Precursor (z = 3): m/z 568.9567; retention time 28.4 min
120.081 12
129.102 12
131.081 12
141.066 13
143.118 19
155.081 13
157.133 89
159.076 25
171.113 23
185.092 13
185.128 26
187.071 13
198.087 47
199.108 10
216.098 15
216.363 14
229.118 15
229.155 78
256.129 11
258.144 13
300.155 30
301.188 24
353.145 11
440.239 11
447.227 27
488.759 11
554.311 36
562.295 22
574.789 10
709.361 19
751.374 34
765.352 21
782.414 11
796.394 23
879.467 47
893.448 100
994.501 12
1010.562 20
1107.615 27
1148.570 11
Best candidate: ASGLLDGPTPSFSGDRK
Confidence: 99%
Close rivals: none in contention
PTMs: none; Cleavages seen: 8 of 16; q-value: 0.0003; From protein: 6-phosphogluconate dehydrogenase, decarboxylating (AA0117_g11404, A0A177D5X7); Residues the ladder does not order: A1-S2, L4-D6, G7-P8, S13-K17
Ions assigned: imm(F) = 120.081, y1-H2O = 129.102, a2 = 131.081, b2-H2O = 141.066, b2 = 159.076, b3-H2O = 198.087, b3 = 216.098, GPT internal = 256.129, SGL internal = 258.144, y8++ = 447.227, y5 = 562.295, y11++ = 574.789, y6 = 709.361, y7 = 796.394, y8 = 893.448, y9 = 994.501, y11 = 1148.570

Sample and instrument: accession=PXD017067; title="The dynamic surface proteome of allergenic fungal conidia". Sample conditions: organism: Alternaria alternata; material: resting conidia. Enzymatic digestion was performed using trypsin. For these measurements the instrument was Q Exactive.